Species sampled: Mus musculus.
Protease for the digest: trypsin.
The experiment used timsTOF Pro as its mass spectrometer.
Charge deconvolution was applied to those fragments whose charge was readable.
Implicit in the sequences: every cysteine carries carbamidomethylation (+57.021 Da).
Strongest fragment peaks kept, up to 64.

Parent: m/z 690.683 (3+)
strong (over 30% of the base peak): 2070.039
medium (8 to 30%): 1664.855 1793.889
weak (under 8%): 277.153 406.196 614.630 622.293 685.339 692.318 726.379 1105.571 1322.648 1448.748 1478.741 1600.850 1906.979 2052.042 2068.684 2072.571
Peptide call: YLESVRPLM(ox)K(hib)EGDFQR (35%)
Ion assignments: 2070.039 parent, 1793.889 y14, 1664.855 y13, 1448.748 b11, 1906.979 y15, 277.153 b2, 1478.741 y11, 622.293 y5, 1105.571 b9, 406.196 b3, 1322.648 y10, 1600.850 y13-CH4SO